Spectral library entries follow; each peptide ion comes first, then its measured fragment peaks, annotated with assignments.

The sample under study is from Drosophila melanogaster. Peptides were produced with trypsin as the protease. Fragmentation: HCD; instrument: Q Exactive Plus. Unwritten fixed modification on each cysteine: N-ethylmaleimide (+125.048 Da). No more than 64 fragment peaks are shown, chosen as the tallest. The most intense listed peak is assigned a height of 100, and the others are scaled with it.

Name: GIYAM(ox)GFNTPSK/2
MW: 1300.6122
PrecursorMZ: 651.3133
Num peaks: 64
97.1697 11
102.0556 5
110.0718 6
112.0875 11
120.0812 81 imm F
126.0553 6
128.1072 9
129.1025 38 y(1)-H2O
130.0865 10 y(1)-NH3
136.0759 59 imm Y
138.0552 10
143.1180 24 a(2)
144.0659 5
147.1130 17 y(1)
157.0976 11
171.1129 12 b(2)
173.1290 11
175.1191 13
185.0922 16
186.0765 7
187.0715 6
197.1286 5
201.1238 12
204.0868 6
207.1134 7
215.1394 6
225.1235 6
232.1405 15
235.1078 8
246.1816 5
267.1494 66
271.1288 6
295.1446 15
331.1978 16 y(3)
334.1761 14 b(3)
347.1679 5
357.1406 7
359.0281 9
417.2118 5 y(8)-CH4SO++
434.2002 6
449.2099 8 y(8)++
503.2467 100
505.2377 14
525.8184 5
534.2619 6 y(10)-CH4SO++
546.2891 7 y(5)
550.2825 8
566.2612 8 y(10)++
604.3069 6
618.3251 9
619.3141 5 p-CH4SO++
627.3594 6
641.3388 21
649.3521 7
658.3804 12
750.3792 22 y(7)
821.4001 18
833.4166 7 y(8)-CH4SO
897.4131 18 y(8)
904.4524 6 y(9)-CH4SO
908.4321 26
968.4517 18 y(9)
1005.4855 51
1131.5165 10 y(10)
Chance of being right: 99%

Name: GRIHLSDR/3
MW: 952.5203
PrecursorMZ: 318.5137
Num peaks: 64
70.0659 29
72.0816 4
84.0815 40
86.0971 96 imm L/I
97.1700 7
104.0534 3
110.0717 47 imm H
112.0873 7 imm R-NH3
114.0918 8
115.0870 15
125.0964 4
129.1024 42
130.0864 4
136.0759 3
143.0816 6
143.1068 6
147.1130 8
158.0925 3 y(1)-NH3
169.1335 6
175.1192 39 y(1)
187.1136 13
197.1036 4 b(2)-NH3
197.1652 8
199.1807 5
201.1236 3 internal LS
214.1299 9 b(2)
218.6428 100
222.0183 4
225.1601 3
226.1549 10
232.6401 30 b(4)++
245.6349 5 y(4)++
247.1608 3
249.6736 5
254.0238 3
260.0708 8
269.8414 4
275.1847 4
276.1667 3
290.1455 6 y(2)
298.8313 4
299.2196 3 a(3)
299.6874 8
300.0292 5
300.1008 3
301.0940 3
309.1978 7
312.5110 11 p-H2O+++
312.5393 9
314.1645 5 y(5)++
327.2144 3 b(3)
338.2434 4
355.2708 3
356.2294 4
373.2193 23
377.1780 52 y(3)
404.7599 3
412.2553 5
412.7717 3
436.2785 4 a(4)
464.2734 41 b(4)
490.2620 23 y(4)
498.3407 14
598.3668 5
Chance of being right: 99%

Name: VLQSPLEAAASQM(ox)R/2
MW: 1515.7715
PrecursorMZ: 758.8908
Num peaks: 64
110.0717 15
115.0869 12
120.0811 14
129.1025 100
130.0865 11
136.0758 25
147.1129 22
175.1192 25 y(1)
183.1494 13
185.1651 34 a(2)
199.1809 17
204.1347 17
211.1441 12
213.1597 32 b(2)
216.0981 25
226.1188 18
230.1138 16 internal AAS
242.1500 12
283.1400 14
299.0620 28
301.1509 15 internal AAAS
322.1874 20
340.1877 11 internal PLE
341.2186 30 b(3)
357.1769 11
359.0286 16
415.0367 10
428.2507 21 b(4)
537.2436 16 y(4)
545.2701 20 y(10)++
578.8235 11
588.7881 15 y(11)++
607.7774 12
608.2798 21 y(5)
643.8124 24 y(12)-H2O++
655.6572 11
659.3197 16
660.3439 12
679.3184 26 y(6)
679.4050 14
679.9064 57
682.9674 10
688.0090 77
688.3409 40
688.6786 22
708.4187 23
731.7021 26
732.0376 20
732.3676 11
750.3571 31 y(7)
854.8306 10
870.9205 16
879.3967 18 y(8)
882.4438 22
905.4091 14
982.9826 13
1018.6006 19
1019.6084 30
1025.5382 41 y(10)-CH4SO
1089.5360 75 y(10)
1112.5701 16 y(11)-CH4SO
1118.4883 11
1132.6919 12
1176.5691 53 y(11)
Chance of being right: 99%

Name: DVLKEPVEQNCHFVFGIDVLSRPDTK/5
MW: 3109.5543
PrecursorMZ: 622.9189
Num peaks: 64
215.1030 49 b(2)
227.1753 13
229.1184 9 internal VE
230.1501 14 y(2)-H2O
240.1344 8
242.1865 35 internal LK
248.1607 100 y(2)
286.1400 18 internal GID
353.2180 12 internal LKE-H2O
371.2292 34 internal LKE
433.2078 10 internal FGID
458.2673 21 y(8)++
468.2813 17 internal LKEP
515.7797 15 y(9)++
546.2764 10
567.9827 11
568.3167 16
569.3057 14
585.3248 32 b(5)
600.8329 21 y(11)++
668.3745 9
674.3666 22 y(12)++
682.3777 40 b(6)
684.8889 14
691.6787 12 y(17)+++
696.6019 11
696.8553 13
697.1054 11
703.3734 33 y(6)
720.8688 9
723.9033 12 y(13)++
724.8701 24
725.1228 31
725.3728 25
728.6904 17
734.3658 14 y(18)+++
771.3766 16
771.7106 25
774.8757 11
777.3803 24 y(19)+++
781.4449 14 b(7)
783.3998 13
797.4360 18 y(14)++
816.4576 35 y(7)
820.9456 13
837.7479 10
842.7527 35 y(21)+++
846.4169 10
874.0909 9
879.7628 24
883.7761 18
886.1022 13
894.3766 11
915.5245 15 y(8)
968.9565 9
991.4780 8
1030.5540 31 y(9)
1041.9897 12
1100.5731 11
1140.0532 19
1143.6589 13
1196.0676 9
1200.6549 14 y(11)
1347.7225 11 y(12)
Chance of being right: 99%